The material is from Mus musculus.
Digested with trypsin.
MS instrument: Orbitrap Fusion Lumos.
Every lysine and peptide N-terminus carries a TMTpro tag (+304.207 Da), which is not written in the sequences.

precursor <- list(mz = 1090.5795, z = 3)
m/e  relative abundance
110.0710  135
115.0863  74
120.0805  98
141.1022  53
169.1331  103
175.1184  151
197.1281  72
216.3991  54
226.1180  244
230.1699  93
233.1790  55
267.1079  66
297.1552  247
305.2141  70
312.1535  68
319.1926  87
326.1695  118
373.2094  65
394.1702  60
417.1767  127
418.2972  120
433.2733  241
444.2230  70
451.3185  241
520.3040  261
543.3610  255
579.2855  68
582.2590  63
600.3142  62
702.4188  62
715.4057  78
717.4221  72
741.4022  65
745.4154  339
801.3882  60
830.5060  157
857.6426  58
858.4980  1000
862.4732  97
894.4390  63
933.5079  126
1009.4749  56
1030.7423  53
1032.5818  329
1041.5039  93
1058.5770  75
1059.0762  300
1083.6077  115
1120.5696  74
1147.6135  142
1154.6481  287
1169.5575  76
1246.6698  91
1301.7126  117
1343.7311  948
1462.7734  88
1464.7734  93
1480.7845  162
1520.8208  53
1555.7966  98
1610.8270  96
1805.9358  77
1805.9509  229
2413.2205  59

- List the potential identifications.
  QSPQLPQAFYPVEHPVDVAFGDILAAR
Certainty: very high, 99%
Could also be: -

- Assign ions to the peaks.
  b5 = 858.4980; y13 = 1343.7311; b4 = 745.4154; y10 = 1032.5818; b8 = 1154.6481; b2 = 520.3040; y5 = 543.3610; internal PQA = 297.1552; internal PQ = 226.1180; b1 = 433.2733; y17 = 1805.9509; y14 = 1480.7845; a5 = 830.5060; y1 = 175.1184; y11 = 1147.6135; imm(H) = 110.0710; y9 = 933.5079; internal PVE = 326.1695; b9 = 1301.7126; b7 = 1083.6077; internal PV-28 = 169.1331; imm(F) = 120.0805; y8 = 862.4732; b10 = 1464.7734; y12 = 1246.6698; y14-18 = 1462.7734; y7 = 715.4057; internal PV = 197.1281; a4 = 717.4221; internal PQAF = 444.2230; cleaved tag = 305.2141; internal PVD = 312.1535; internal EH = 267.1079

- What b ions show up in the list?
  b1, b2, b4, b5, b7, b8, b9 and b10.

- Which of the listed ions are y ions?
  y1, y5, y7, y8, y9, y10, y11, y12, y13, y14 and y17.

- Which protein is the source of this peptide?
  Peptidyl-glycine alpha-amidating monooxygenase (Pam, P97467), residues 265 to 291.